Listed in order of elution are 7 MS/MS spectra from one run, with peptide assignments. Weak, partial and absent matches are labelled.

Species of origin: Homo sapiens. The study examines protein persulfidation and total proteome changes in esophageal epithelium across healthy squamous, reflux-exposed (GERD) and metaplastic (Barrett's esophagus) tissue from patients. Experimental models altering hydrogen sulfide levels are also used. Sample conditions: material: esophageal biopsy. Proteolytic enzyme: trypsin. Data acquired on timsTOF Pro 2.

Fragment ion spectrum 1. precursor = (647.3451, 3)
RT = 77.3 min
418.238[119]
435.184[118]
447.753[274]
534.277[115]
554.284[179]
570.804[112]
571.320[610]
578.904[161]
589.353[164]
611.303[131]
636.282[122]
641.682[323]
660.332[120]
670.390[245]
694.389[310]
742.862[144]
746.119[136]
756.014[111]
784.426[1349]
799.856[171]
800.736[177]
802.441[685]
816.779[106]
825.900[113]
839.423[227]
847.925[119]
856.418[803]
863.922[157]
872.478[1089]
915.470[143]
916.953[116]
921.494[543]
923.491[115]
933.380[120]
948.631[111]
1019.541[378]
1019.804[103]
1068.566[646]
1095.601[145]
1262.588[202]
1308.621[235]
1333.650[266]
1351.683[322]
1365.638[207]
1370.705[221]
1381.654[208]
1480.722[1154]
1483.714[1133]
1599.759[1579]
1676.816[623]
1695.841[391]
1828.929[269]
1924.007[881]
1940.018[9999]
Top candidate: RVSLDVNHFAPDELTVK
Est. probability: 99%
Competing matches: none in contention
Theoretical neutral mass: 1939.0163 Da
Intensity explained: 64%
Marked peaks:
418.238[119] (unknown)
435.184[118] (unknown)
447.753[274] (unknown)
534.277[115] (unknown)
554.284[179] (b5-NH3)
570.804[112] (unknown)
571.320[610] (b5)
578.904[161] (unknown)
589.353[164] (y5)
611.303[131] (unknown)
636.282[122] (unknown)
641.682[323] (precursor-NH3(3+))
660.332[120] (unknown)
670.390[245] (b6)
694.389[310] (unknown)
742.862[144] (y13(2+))
746.119[136] (unknown)
756.014[111] (unknown)
784.426[1349] (b7)
799.856[171] (unknown)
800.736[177] (unknown)
802.441[685] (unknown)
816.779[106] (unknown)
825.900[113] (unknown)
839.423[227] (b15-NH3(2+))
847.925[119] (b15(2+))
856.418[803] (unknown)
863.922[157] (unknown)
872.478[1089] (y8)
915.470[143] (unknown)
916.953[116] (unknown)
921.494[543] (b8)
923.491[115] (unknown)
933.380[120] (unknown)
948.631[111] (unknown)
1019.541[378] (y9)
1019.804[103] (unknown)
1068.566[646] (b9)
1095.601[145] (unknown)
1262.588[202] (unknown)
1308.621[235] (unknown)
1333.650[266] (b12-H2O)
1351.683[322] (b12)
1365.638[207] (unknown)
1370.705[221] (unknown)
1381.654[208] (unknown)
1480.722[1154] (b13)
1483.714[1133] (unknown)
1599.759[1579] (unknown)
1676.816[623] (b15-H2O)
1695.841[391] (unknown)
1828.929[269] (unknown)
1924.007[881] (unknown)
1940.018[9999] (precursor)

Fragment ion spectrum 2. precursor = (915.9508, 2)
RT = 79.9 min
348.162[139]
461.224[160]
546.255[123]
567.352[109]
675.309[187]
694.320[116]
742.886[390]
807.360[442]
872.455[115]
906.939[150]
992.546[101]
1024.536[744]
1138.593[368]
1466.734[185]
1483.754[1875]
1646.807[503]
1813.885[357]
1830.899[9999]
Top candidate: SPYPTFNPSSDVAALHK
Est. probability: 90%
Competing matches: none in contention
Theoretical neutral mass: 1829.8948 Da
Intensity explained: 92%
Marked peaks:
348.162[139] (b3)
461.224[160] (unknown)
546.255[123] (b5)
567.352[109] (unknown)
675.309[187] (b6-H2O)
694.320[116] (unknown)
742.886[390] (unknown)
807.360[442] (b7)
872.455[115] (y16(2+))
906.939[150] (precursor-H2O(2+))
992.546[101] (unknown)
1024.536[744] (y10)
1138.593[368] (y11)
1466.734[185] (y14-NH3)
1483.754[1875] (y14)
1646.807[503] (y15)
1813.885[357] (unknown)
1830.899[9999] (precursor)

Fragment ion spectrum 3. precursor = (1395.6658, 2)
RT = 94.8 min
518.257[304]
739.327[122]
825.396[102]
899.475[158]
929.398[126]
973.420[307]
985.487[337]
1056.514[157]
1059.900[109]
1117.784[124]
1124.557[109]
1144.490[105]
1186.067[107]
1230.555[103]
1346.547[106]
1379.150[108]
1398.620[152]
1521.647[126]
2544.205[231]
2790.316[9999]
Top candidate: FVSSSSSGAYGGGYGGVLTASD(-h2o)GLLAGNEK
Est. probability: 20%
Competing matches: FVSSSSSGAYGGGYGGVLTAS(-h2o)DGLLAGNEK 15%
Positional isomers that this scan does not fully resolve.
Marked peaks for the first candidate:
518.257[304] (y5)
739.327[122] (b8)
825.396[102] (unknown)
899.475[158] (unknown)
929.398[126] (unknown)
973.420[307] (b10)
985.487[337] (y10)
1056.514[157] (y11)
1059.900[109] (unknown)
1117.784[124] (unknown)
1124.557[109] (unknown)
1144.490[105] (b13)
1186.067[107] (unknown)
1230.555[103] (unknown)
1346.547[106] (b15-H2O)
1379.150[108] (unknown)
1398.620[152] (unknown)
1521.647[126] (unknown)
2544.205[231] (y28)
2790.316[9999] (precursor)

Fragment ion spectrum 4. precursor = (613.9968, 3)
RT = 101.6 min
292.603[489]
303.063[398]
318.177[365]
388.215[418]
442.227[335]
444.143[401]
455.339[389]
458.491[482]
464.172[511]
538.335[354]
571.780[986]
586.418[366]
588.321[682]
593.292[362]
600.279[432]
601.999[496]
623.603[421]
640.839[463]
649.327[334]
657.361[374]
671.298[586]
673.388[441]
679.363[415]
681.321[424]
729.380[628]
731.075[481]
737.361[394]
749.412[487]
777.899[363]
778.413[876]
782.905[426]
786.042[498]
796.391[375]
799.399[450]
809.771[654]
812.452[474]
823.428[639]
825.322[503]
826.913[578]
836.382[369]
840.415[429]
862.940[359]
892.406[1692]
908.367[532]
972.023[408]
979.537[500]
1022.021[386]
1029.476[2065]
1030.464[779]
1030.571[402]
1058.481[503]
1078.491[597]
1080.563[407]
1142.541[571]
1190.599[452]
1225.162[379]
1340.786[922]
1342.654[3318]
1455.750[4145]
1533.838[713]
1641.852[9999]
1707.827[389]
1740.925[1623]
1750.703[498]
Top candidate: VVSVLTVLHQDW(diox)LNGK
Est. probability: 85%
Competing matches: none in contention
Theoretical neutral mass: 1838.9890 Da
Intensity explained: 50%
Marked peaks:
292.603[489] (unknown)
303.063[398] (unknown)
318.177[365] (y3)
388.215[418] (unknown)
442.227[335] (unknown)
444.143[401] (unknown)
455.339[389] (unknown)
458.491[482] (unknown)
464.172[511] (unknown)
538.335[354] (unknown)
571.780[986] (y9(2+))
586.418[366] (unknown)
588.321[682] (unknown)
593.292[362] (unknown)
600.279[432] (unknown)
601.999[496] (unknown)
623.603[421] (unknown)
640.839[463] (unknown)
649.327[334] (y5)
657.361[374] (unknown)
671.298[586] (unknown)
673.388[441] (unknown)
679.363[415] (unknown)
681.321[424] (unknown)
729.380[628] (unknown)
731.075[481] (unknown)
737.361[394] (unknown)
749.412[487] (unknown)
777.899[363] (y13(2+))
778.413[876] (unknown)
782.905[426] (unknown)
786.042[498] (unknown)
796.391[375] (unknown)
799.399[450] (unknown)
809.771[654] (unknown)
812.452[474] (unknown)
823.428[639] (unknown)
825.322[503] (unknown)
826.913[578] (unknown)
836.382[369] (unknown)
840.415[429] (unknown)
862.940[359] (unknown)
892.406[1692] (y7)
908.367[532] (unknown)
972.023[408] (unknown)
979.537[500] (unknown)
1022.021[386] (unknown)
1029.476[2065] (y8)
1030.464[779] (unknown)
1030.571[402] (unknown)
1058.481[503] (unknown)
1078.491[597] (unknown)
1080.563[407] (unknown)
1142.541[571] (y9)
1190.599[452] (unknown)
1225.162[379] (unknown)
1340.786[922] (unknown)
1342.654[3318] (y11)
1455.750[4145] (y12)
1533.838[713] (unknown)
1641.852[9999] (y14)
1707.827[389] (unknown)
1740.925[1623] (y15)
1750.703[498] (unknown)

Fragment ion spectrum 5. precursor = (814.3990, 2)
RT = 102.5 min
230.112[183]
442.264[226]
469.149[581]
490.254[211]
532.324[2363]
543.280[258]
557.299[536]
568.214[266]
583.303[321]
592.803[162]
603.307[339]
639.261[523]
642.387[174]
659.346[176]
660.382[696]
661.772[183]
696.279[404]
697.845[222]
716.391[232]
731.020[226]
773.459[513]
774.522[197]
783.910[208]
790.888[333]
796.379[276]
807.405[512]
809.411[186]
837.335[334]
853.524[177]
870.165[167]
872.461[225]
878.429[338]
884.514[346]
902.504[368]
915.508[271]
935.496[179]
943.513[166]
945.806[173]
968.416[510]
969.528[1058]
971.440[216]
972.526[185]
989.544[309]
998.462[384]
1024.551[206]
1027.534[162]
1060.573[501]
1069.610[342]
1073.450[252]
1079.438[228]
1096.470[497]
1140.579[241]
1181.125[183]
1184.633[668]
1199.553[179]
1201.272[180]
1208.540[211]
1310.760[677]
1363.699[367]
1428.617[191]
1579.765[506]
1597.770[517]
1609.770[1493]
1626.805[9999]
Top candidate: SVEEVASEIQPFLR + an aluminium ion in place of three protons (+23.958 Da) (site open)
Est. probability: 90%
Competing matches: none in contention
Marked peaks:
230.112[183] (unknown)
442.264[226] (unknown)
469.149[581] (b4)
490.254[211] (unknown)
532.324[2363] (y4)
543.280[258] (unknown)
557.299[536] (unknown)
568.214[266] (b5)
583.303[321] (unknown)
592.803[162] (unknown)
603.307[339] (unknown)
639.261[523] (b6)
642.387[174] (unknown)
659.346[176] (unknown)
660.382[696] (y5)
661.772[183] (unknown)
696.279[404] (unknown)
697.845[222] (unknown)
716.391[232] (unknown)
731.020[226] (unknown)
773.459[513] (y6)
774.522[197] (unknown)
783.910[208] (unknown)
790.888[333] (unknown)
796.379[276] (unknown)
807.405[512] (unknown)
809.411[186] (unknown)
837.335[334] (unknown)
853.524[177] (unknown)
870.165[167] (unknown)
872.461[225] (unknown)
878.429[338] (unknown)
884.514[346] (unknown)
902.504[368] (y7)
915.508[271] (unknown)
935.496[179] (unknown)
943.513[166] (unknown)
945.806[173] (unknown)
968.416[510] (b9)
969.528[1058] (unknown)
971.440[216] (unknown)
972.526[185] (y8-NH3)
989.544[309] (y8)
998.462[384] (unknown)
1024.551[206] (unknown)
1027.534[162] (unknown)
1060.573[501] (y9)
1069.610[342] (unknown)
1073.450[252] (unknown)
1079.438[228] (b10-NH3)
1096.470[497] (b10)
1140.579[241] (unknown)
1181.125[183] (unknown)
1184.633[668] (unknown)
1199.553[179] (unknown)
1201.272[180] (unknown)
1208.540[211] (unknown)
1310.760[677] (unknown)
1363.699[367] (unknown)
1428.617[191] (unknown)
1579.765[506] (unknown)
1597.770[517] (unknown)
1609.770[1493] (unknown)
1626.805[9999] (unknown)

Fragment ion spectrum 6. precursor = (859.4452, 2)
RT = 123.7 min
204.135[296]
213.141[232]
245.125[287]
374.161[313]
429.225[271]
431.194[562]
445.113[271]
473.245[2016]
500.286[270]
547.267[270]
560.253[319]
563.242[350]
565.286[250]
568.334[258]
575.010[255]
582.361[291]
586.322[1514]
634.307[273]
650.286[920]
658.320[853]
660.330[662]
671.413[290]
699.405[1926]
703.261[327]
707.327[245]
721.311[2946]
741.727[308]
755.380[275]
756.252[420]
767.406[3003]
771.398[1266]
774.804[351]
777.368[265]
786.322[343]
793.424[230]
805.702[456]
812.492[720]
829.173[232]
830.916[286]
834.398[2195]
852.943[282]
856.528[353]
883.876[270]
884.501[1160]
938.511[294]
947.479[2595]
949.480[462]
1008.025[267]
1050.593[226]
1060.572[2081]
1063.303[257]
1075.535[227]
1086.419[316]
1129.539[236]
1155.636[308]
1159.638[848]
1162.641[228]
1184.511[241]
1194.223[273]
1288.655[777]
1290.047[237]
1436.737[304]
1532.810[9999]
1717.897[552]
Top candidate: GQPFEVLIIASDD(-h2o)GFK
Est. probability: 55%
Competing matches: GQPFEVLIIASD(-h2o)DGFK 30%
Positional isomers that this scan does not fully resolve.
Marked peaks for the first candidate:
204.135[296] (unknown)
213.141[232] (unknown)
245.125[287] (unknown)
374.161[313] (unknown)
429.225[271] (unknown)
431.194[562] (y4-NH3)
445.113[271] (unknown)
473.245[2016] (unknown)
500.286[270] (unknown)
547.267[270] (unknown)
560.253[319] (unknown)
563.242[350] (y5)
565.286[250] (unknown)
568.334[258] (unknown)
575.010[255] (unknown)
582.361[291] (unknown)
586.322[1514] (internal PFEVL)
634.307[273] (unknown)
650.286[920] (y6)
658.320[853] (b6)
660.330[662] (unknown)
671.413[290] (unknown)
699.405[1926] (internal PFEVLI)
703.261[327] (unknown)
707.327[245] (unknown)
721.311[2946] (y7)
741.727[308] (unknown)
755.380[275] (unknown)
756.252[420] (unknown)
767.406[3003] (unknown)
771.398[1266] (b7)
774.804[351] (unknown)
777.368[265] (unknown)
786.322[343] (unknown)
793.424[230] (unknown)
805.702[456] (unknown)
812.492[720] (unknown)
829.173[232] (unknown)
830.916[286] (unknown)
834.398[2195] (y8)
852.943[282] (unknown)
856.528[353] (unknown)
883.876[270] (unknown)
884.501[1160] (b8)
938.511[294] (unknown)
947.479[2595] (y9)
949.480[462] (unknown)
1008.025[267] (unknown)
1050.593[226] (b10-H2O)
1060.572[2081] (y10)
1063.303[257] (unknown)
1075.535[227] (unknown)
1086.419[316] (unknown)
1129.539[236] (unknown)
1155.636[308] (b11)
1159.638[848] (y11)
1162.641[228] (unknown)
1184.511[241] (unknown)
1194.223[273] (unknown)
1288.655[777] (y12)
1290.047[237] (unknown)
1436.737[304] (unknown)
1532.810[9999] (y14)
1717.897[552] (unknown)

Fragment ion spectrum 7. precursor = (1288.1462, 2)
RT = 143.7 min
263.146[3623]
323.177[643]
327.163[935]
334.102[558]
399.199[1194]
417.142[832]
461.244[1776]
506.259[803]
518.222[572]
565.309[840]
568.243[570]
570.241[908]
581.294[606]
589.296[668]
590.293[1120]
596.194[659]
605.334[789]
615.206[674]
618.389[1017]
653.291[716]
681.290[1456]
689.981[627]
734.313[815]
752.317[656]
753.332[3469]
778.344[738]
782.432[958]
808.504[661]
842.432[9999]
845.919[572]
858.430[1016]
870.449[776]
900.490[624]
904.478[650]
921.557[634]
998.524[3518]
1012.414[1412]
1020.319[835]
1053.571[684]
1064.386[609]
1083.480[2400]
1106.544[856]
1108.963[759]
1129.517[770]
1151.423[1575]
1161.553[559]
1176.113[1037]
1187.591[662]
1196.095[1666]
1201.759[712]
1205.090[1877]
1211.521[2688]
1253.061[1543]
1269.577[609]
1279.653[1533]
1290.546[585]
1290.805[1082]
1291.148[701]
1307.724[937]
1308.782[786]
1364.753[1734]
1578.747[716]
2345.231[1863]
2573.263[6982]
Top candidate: M(ox)DAYALAPYAGAGPLVGVPGVGAPTPF
Est. probability: 90%
Competing matches: none in contention
Theoretical neutral mass: 2574.2828 Da
Intensity explained: 36%
Marked peaks:
263.146[3623] (unknown)
323.177[643] (unknown)
327.163[935] (internal GAPT)
334.102[558] (b3)
399.199[1194] (unknown)
417.142[832] (unknown)
461.244[1776] (y4)
506.259[803] (unknown)
518.222[572] (unknown)
565.309[840] (unknown)
568.243[570] (unknown)
570.241[908] (unknown)
581.294[606] (unknown)
589.296[668] (y6)
590.293[1120] (unknown)
596.194[659] (unknown)
605.334[789] (unknown)
615.206[674] (unknown)
618.389[1017] (unknown)
653.291[716] (a6)
681.290[1456] (b6)
689.981[627] (unknown)
734.313[815] (b7-H2O)
752.317[656] (b7)
753.332[3469] (unknown)
778.344[738] (unknown)
782.432[958] (unknown)
808.504[661] (unknown)
842.432[9999] (y9)
845.919[572] (unknown)
858.430[1016] (unknown)
870.449[776] (unknown)
900.490[624] (unknown)
904.478[650] (unknown)
921.557[634] (unknown)
998.524[3518] (y11)
1012.414[1412] (unknown)
1020.319[835] (unknown)
1053.571[684] (unknown)
1064.386[609] (unknown)
1083.480[2400] (b10)
1106.544[856] (unknown)
1108.963[759] (unknown)
1129.517[770] (unknown)
1151.423[1575] (unknown)
1161.553[559] (unknown)
1176.113[1037] (unknown)
1187.591[662] (unknown)
1196.095[1666] (unknown)
1201.759[712] (unknown)
1205.090[1877] (unknown)
1211.521[2688] (b12)
1253.061[1543] (unknown)
1269.577[609] (unknown)
1279.653[1533] (precursor-NH3(2+))
1290.546[585] (unknown)
1290.805[1082] (unknown)
1291.148[701] (unknown)
1307.724[937] (y14)
1308.782[786] (unknown)
1364.753[1734] (y15)
1578.747[716] (unknown)
2345.231[1863] (unknown)
2573.263[6982] (unknown)